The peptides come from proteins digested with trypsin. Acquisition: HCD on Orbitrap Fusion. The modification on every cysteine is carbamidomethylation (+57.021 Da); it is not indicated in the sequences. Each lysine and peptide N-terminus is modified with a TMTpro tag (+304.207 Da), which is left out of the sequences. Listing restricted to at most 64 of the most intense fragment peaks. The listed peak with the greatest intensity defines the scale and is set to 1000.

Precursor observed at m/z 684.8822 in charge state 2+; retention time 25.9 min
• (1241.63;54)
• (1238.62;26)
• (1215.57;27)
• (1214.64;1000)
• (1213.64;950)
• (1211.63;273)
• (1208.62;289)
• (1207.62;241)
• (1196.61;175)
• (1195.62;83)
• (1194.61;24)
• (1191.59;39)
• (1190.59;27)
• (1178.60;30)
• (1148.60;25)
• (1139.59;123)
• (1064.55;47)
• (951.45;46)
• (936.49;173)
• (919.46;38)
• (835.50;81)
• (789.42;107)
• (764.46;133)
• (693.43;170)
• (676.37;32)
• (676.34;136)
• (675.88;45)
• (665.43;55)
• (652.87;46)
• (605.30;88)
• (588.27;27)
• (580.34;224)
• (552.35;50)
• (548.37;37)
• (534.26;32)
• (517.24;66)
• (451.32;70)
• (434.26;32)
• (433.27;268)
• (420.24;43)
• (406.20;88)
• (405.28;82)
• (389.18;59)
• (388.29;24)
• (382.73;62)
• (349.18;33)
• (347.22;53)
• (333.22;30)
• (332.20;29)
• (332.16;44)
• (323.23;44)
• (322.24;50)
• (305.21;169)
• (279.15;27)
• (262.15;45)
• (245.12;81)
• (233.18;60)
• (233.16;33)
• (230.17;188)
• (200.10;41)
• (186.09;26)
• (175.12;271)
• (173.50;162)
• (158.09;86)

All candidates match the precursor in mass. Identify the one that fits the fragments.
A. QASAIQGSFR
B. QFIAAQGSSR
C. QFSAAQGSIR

B, i.e. QFIAAQGSSR. How many b and y ions match? 3 for A, 14 for B and 5 for C.

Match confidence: secure
Annotated peaks: y1 at 175.12 | y2 at 262.15 | y3 at 349.18 | y4 at 406.20 | y5 at 534.26 | y6 at 605.30 | y7 at 676.34 | y8 at 789.42 | y9 at 936.49 | b1 at 433.27 | b2 at 580.34 | b3 at 693.43 | b4 at 764.46 | b5 at 835.50 | y1-NH3 at 158.09 | y2-NH3 at 245.12 | y3-NH3 at 332.16 | y4-NH3 at 389.18 | y5-NH3 at 517.24 | y6-NH3 at 588.27 | y9-NH3 at 919.46 | a1 at 405.28 | a2 at 552.35 | a3 at 665.43 | p-H2O^2+ at 675.88 | p-NH3^2+ at 676.37 | int. FIA at 332.20 | cleaved tag at 305.21